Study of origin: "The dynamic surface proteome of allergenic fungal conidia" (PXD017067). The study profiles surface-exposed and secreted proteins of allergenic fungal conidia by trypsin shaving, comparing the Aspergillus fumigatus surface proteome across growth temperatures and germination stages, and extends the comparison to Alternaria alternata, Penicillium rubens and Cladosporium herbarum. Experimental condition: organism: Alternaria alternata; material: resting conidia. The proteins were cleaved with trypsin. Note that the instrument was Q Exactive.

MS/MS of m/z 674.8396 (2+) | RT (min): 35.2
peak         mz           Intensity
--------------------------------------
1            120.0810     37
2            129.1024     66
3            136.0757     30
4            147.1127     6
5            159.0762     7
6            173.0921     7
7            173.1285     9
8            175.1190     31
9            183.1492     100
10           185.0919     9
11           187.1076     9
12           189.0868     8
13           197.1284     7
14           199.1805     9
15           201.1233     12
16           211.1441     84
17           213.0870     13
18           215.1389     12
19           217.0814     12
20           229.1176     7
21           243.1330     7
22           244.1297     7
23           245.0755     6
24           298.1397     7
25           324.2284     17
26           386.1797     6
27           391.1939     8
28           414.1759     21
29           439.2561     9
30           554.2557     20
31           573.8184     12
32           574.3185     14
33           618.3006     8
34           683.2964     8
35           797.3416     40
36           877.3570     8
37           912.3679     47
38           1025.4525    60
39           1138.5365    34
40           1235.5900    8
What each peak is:
Imm-Y 136.0757
y(1) 175.1190
a(2) 183.1492
int(SE-CO) 189.0868
int(LD-CO) 201.1233
b(2) 211.1441
int(SE) 217.0814
int(LD) 229.1176
b(3) 324.2284
y(3) 391.1939
int(PLLD) 439.2561
y(4) 554.2557
y(10)^2 618.3006
y(5) 683.2964
y(6) 797.3416
y(7) 912.3679
y(8) 1025.4525
y(9) 1138.5365
y(10) 1235.5900
First choice: LPLLDNEYSER (high, 99%)
PTMs: none | Chemical formula: C59H93N15O21 | Calculated monoisotopic mass: 1347.6670 Da | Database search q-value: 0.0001 | Source protein: Protein transport protein SEC24 (AA0117_g8346, A0A177DBD1) | Neutral mass: 1347.665 Da | Termini: one end was not made by the enzyme | Residues the ladder does not order: S9-E10